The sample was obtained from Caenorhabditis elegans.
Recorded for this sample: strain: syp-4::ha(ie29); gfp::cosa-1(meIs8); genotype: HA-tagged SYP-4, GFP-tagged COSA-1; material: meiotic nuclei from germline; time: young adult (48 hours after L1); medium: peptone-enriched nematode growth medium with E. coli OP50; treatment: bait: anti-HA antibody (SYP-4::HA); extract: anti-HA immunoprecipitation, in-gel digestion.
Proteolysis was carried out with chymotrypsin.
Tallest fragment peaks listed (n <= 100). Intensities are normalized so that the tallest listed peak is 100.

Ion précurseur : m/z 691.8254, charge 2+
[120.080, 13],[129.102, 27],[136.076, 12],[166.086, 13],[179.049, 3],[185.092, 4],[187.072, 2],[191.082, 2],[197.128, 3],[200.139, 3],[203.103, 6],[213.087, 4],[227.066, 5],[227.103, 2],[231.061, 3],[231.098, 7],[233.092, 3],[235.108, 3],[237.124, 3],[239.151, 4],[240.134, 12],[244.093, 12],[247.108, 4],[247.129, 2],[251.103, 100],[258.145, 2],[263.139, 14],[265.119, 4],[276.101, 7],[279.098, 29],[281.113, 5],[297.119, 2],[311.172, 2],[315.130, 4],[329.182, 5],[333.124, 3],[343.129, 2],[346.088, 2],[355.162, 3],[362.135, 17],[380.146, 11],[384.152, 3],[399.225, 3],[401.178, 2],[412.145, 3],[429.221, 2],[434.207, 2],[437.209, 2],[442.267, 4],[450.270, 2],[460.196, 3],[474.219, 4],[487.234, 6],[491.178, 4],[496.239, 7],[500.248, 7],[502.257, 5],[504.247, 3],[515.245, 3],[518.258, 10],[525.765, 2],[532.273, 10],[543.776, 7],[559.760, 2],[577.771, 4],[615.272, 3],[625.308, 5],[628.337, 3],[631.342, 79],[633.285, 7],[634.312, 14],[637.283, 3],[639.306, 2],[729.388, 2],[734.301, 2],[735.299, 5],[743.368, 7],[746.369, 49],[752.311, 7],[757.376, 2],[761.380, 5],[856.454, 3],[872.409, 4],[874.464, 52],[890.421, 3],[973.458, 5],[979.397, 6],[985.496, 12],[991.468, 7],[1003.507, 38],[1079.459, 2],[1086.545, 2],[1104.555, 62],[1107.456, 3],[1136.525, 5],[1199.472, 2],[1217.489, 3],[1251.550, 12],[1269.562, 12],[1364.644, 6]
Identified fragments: 247.129 [y2 +DL] | 532.273 [y4 +RE] | 631.342 [y5 +V] | 746.369 [y6 +D] | 874.464 [y7 +K] | 1003.507 [y8 +E] | 502.257 [y8(2+)] | 1104.555 [y9 +T] | 634.312 [y10(2+) +Y] | 279.098 [b2 +DY] | 380.146 [b3 +T] | 637.283 [b5 +EK] | 752.311 [b6 +D] | 504.247 [b8(2+) +VR] | 1136.525 [b9 +E] | 1251.550 [b10 +D] | 515.245 [y4-17] | 856.454 [y7-18] | 429.221 [y7-17(2+)] | 985.496 [y8-18] | 1086.545 [y9-18] | 543.776 [y9-18(2+)] | 625.308 [y10-18(2+)] | 362.135 [b3-18] | 491.178 [b4-18] | 734.301 [b6-18] | 559.760 [b9-18(2+)] | 251.103 [a2] | 203.103 [int. TE-28] | 213.087 [int. TE-18] | 231.098 [int. TE] | 237.124 [int. YT-28] | 240.134 [int. EK-18] | 247.108 [int. YT-18] | 258.145 [int. EK] | 265.119 [int. YT] | 401.178 [int. RED] | 474.219 [int. TEKD] | 500.248 [int. DVRE] | 136.076 [Imm-Y]
Possible sequences:
  DYTEKDVREDL (very high)
PTMs: none
Calculated monoisotopic mass: 1381.6361 Da
Precursor error: +0.1 ppm
Bond coverage: 10 of 10
Protein: WD_REPEATS_REGION domain-containing protein (CELE_F49D11.10, A7DT40)
Species: Caenorhabditis elegans
Observed mass: 1381.636 Da